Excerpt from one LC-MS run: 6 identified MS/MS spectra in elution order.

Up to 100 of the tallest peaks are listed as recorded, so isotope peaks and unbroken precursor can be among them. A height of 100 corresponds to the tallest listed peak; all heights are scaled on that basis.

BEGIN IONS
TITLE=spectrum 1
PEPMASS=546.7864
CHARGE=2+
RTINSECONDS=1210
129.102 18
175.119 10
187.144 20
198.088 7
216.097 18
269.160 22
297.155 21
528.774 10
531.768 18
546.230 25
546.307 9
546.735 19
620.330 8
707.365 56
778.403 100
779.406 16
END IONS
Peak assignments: y1 175.119; b3-H2O 198.088; b3 216.097; b4-H2O 297.155; y6 620.330; y7 707.365; y8 778.403; y8 iso1 779.406
Sequence: AGSVASSSTAVR - very likely, 90%

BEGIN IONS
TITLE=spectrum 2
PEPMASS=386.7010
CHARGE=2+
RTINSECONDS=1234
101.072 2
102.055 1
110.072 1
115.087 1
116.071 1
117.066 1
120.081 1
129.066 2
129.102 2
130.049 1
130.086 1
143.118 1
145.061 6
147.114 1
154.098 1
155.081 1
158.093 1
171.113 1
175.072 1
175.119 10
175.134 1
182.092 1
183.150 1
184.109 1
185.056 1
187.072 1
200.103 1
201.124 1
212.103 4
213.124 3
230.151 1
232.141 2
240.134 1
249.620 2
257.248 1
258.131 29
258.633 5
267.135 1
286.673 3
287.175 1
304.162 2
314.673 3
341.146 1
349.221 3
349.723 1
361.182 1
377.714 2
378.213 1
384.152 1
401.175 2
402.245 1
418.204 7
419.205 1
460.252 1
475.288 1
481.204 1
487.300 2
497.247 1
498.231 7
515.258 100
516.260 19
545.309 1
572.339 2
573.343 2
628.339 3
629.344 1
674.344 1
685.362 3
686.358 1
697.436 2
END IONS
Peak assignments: immonium E 102.055; a2 117.066; internal-GL-CO 143.118; b2 145.061; y1-NH3 158.093; internal-GL 171.113; y1 175.119; internal-PN-CO 184.109; internal-PN 212.103; a3 230.151; b3-H2O 240.134; y4-NH3++ 249.620; y4++ 258.131; y4++ iso1 258.633; y2 304.162; y5++ 314.673; internal-PNE 341.146; y3-NH3 401.175; y3 418.204; y3 iso1 419.205; y4-H2O 497.247; y4-NH3 498.231; y4 515.258; y4 iso1 516.260; y5 628.339; y5 iso1 629.344; y6 685.362
Sequence: SGLPNER - near certain, 99%

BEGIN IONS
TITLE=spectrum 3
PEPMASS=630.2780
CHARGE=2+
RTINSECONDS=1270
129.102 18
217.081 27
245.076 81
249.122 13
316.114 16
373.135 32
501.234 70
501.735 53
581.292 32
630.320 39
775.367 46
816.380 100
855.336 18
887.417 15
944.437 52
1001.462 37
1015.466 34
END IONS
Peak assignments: a2 217.081; b2 245.076; b3 316.114; b4 373.135; y8 816.380; y9 887.417; y10 944.437; y11 1015.466
Sequence: DEAGAGEEPATGR - very likely, 90%

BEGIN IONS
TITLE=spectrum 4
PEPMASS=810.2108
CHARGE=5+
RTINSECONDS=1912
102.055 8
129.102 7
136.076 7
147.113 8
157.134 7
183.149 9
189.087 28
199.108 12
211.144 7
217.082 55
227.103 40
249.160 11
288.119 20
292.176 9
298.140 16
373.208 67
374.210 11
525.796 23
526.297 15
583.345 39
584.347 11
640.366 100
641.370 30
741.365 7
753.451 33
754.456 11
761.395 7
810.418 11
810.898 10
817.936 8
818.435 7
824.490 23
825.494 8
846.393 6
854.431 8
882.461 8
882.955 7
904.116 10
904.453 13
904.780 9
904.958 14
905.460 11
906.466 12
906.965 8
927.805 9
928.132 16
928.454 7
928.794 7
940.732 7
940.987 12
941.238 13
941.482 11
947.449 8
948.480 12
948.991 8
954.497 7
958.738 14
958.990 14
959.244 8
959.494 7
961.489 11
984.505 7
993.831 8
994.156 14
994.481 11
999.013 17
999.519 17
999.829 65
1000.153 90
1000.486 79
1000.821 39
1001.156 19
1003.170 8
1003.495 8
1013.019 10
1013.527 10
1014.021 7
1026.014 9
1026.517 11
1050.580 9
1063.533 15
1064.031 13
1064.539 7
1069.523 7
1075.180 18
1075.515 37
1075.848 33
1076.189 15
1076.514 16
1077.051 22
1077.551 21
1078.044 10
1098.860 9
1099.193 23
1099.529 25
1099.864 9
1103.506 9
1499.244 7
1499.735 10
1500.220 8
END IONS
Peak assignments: immonium E 102.055; y1-H2O 129.102; y1 147.113; internal-PL-CO 183.149; a2 189.087; internal-PE-CO 199.108; internal-PL 211.144; b2 217.082; internal-PE 227.103; b3 288.119; y5++ 292.176; internal-EAP 298.140; y3 373.208; y3 iso1 374.210; y10++ 525.796; y10++ iso1 526.297; y5 583.345; y5 iso1 584.347; y6 640.366; y6 iso1 641.370; y7 753.451; y7 iso1 754.456; y8 824.490; y8 iso1 825.494; b16++ 854.431; b26+++ 927.805; b26+++ iso1 928.132; y18++ 948.480; b18++ 961.489; y19++ 999.013; y19++ iso1 999.519; b28+++ 999.829; b19++ 1026.014; b19++ iso1 1026.517; y10 1050.580; y20++ 1063.533; y20++ iso1 1064.031; y20++ iso2 1064.539; b30+++ 1075.180; b30+++ iso1 1075.515; b30+++ iso2 1075.848; b30+++ iso3 1076.189; b31+++ 1098.860; b31+++ iso1 1099.193; b31+++ iso2 1099.529; b31+++ iso3 1099.864; b28++ 1499.244; b28++ iso1 1499.735
Sequence: SEAPLEETGKPKPEVDTLETSATRVDTDPEALGPLPEK - near certain, 99%

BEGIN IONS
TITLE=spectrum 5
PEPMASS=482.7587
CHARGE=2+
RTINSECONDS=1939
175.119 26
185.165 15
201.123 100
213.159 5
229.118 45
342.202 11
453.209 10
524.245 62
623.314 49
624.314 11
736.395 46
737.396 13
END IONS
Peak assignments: y1 175.119; internal-LV-CO 185.165; a2 201.123; internal-LV 213.159; b2 229.118; b3 342.202; y3 453.209; y4 524.245; y5 623.314; y5 iso1 624.314; y6 736.395; y6 iso1 737.396
Sequence: DILVAYDR - near certain, 99%

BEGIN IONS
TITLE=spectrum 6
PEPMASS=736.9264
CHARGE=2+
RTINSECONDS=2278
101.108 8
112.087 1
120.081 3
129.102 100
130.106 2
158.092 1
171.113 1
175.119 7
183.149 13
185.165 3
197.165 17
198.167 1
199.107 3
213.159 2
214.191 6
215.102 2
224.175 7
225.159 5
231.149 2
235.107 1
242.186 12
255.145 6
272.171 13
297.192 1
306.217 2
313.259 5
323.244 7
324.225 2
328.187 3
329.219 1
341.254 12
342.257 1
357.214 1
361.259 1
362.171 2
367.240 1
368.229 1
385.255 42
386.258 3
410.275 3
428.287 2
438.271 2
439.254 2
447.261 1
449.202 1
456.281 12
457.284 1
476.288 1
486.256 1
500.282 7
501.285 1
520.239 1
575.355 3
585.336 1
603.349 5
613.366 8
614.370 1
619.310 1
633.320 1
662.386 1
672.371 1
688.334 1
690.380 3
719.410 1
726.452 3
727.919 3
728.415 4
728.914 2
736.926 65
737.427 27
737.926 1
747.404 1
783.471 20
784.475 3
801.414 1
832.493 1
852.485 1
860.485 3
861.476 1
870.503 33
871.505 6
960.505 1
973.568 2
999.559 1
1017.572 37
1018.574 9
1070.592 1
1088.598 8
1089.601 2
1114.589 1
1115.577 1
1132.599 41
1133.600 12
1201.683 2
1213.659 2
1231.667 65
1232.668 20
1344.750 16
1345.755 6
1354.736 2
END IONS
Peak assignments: a1 101.108; immonium R-NH3 112.087; immonium F 120.081; y1-NH3 158.092; internal-GL 171.113; y1 175.119; internal-IV-CO 185.165; internal-IV 213.159; a2 214.191; internal-VD 215.102; b2-H2O 224.175; b2-NH3 225.159; internal-FS 235.107; b2 242.186; y2-NH3 255.145; y2 272.171; a3 313.259; b3-H2O 323.244; b3-NH3 324.225; internal-IVD 328.187; b3 341.254; b3 iso1 342.257; internal-VDF 362.171; y3-NH3 368.229; y3 385.255; y3 iso1 386.258; a4 428.287; b4-H2O 438.271; b4-NH3 439.254; internal-VDFS 449.202; b4 456.281; b4 iso1 457.284; y4 500.282; y4 iso1 501.285; a5 575.355; b5-H2O 585.336; b5 603.349; y5 613.366; y5 iso1 614.370; a6 662.386; b6-H2O 672.371; b6 690.380; a7 719.410; y6 726.452; precursor-H2O++ 727.919; precursor-NH3++ 728.415; precursor-NH3++ iso1 728.914; precursor++ 736.926; precursor++ iso1 737.427; precursor++ iso2 737.926; b7 747.404; y7 783.471; y7 iso1 784.475; a8 832.493; y8-H2O 852.485; b8 860.485; y8 870.503; y8 iso1 871.505; b9 973.568; y9-H2O 999.559; y9 1017.572; y9 iso1 1018.574; b10-H2O 1070.592; b10 1088.598; b10 iso1 1089.601; y10-H2O 1114.589; y10-NH3 1115.577; y10 1132.599; y10 iso1 1133.600; b11 1201.683; y11-H2O 1213.659; y11 1231.667; y11 iso1 1232.668; y12 1344.750; y12 iso1 1345.755
Sequence: KIVDFSGLLDLPR - near certain, 99%

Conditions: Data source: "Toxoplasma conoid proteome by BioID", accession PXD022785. This one is from Toxoplasma gondii RH. The study sought to identify conoid-associated proteins in Toxoplasma gondii tachyzoites by proximity biotinylation (BioID). Three apical bait proteins (SAS6L, RNG2, MORN3) were fused to the biotin ligase BirA*, and streptavidin-enriched proteins were compared with those from the untagged parental line by label-free spectral counting. About 2 billion tachyzoites given 150 µM biotin for 24 h, lysed in RIPA, streptavidin magnetic bead enrichment, on-bead trypsin digestion, C18 desalting; nano-UPLC C18 30-min gradient, Q Exactive DDA top-20 HCD, positive mode. Experimental condition: strain: RH Δku80 TATi; material: tachyzoites; treatment: biotin; dose: 150 µM; time: 24 h; medium: ED1 medium in human foreskin fibroblasts; extract: streptavidin pulldown. Enzymatic digestion was performed using trypsin. These spectra were measured on Q Exactive.